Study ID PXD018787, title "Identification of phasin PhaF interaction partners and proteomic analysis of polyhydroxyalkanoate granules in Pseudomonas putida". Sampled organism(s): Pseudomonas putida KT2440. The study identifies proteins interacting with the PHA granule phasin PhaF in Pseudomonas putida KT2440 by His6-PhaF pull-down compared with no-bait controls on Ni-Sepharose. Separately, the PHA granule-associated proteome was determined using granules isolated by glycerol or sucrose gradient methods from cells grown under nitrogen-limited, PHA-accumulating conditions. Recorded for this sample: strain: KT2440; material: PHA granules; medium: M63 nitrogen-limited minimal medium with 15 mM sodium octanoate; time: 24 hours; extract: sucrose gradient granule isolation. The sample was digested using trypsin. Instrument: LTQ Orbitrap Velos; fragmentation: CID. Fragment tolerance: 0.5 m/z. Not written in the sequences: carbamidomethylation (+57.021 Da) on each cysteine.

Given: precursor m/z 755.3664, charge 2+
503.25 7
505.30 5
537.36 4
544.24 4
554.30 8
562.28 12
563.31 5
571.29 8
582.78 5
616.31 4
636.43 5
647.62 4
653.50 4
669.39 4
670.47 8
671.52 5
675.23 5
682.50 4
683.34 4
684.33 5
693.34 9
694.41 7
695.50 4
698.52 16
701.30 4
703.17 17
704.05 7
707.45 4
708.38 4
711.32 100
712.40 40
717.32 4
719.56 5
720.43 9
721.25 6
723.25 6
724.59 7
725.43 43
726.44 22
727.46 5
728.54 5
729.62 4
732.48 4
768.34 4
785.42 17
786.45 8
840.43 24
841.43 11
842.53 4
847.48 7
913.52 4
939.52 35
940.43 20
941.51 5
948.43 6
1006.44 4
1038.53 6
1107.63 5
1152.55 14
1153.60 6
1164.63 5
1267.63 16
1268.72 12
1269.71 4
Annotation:
ion	m/z
y6	725.43
y8	939.52
y7	840.43
y6+i	726.44
y8+i	940.43
b7	785.42
y12(2+)	698.52
y11	1267.63
y10	1152.55
y5	562.28
y11+i	1268.72
y7+i	841.43
b6	670.47
b7+i	786.45
b5	571.29
b5-NH3	554.30
y9	1038.53
b8	948.43
y10+i	1153.60
y4	505.30
y5+i	563.31
b6+i	671.52
y6-NH3	708.38
b7-NH3	768.34
Proposed peptides: {"NKDNVVDYGPNFK": 0.99}
Calculated mass: 1508.7260 Da
Mass error: -5.1 ppm
Share of listed intensity explained: 48%
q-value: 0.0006
From protein: Choline / betaine / carnitine ABC transporter-substrate binding protein BetX (betX, Q88M34)
Protein positions: 100-112
Precursor neutral mass: 1508.718 Da
Order not shown by the fragments: P10-K13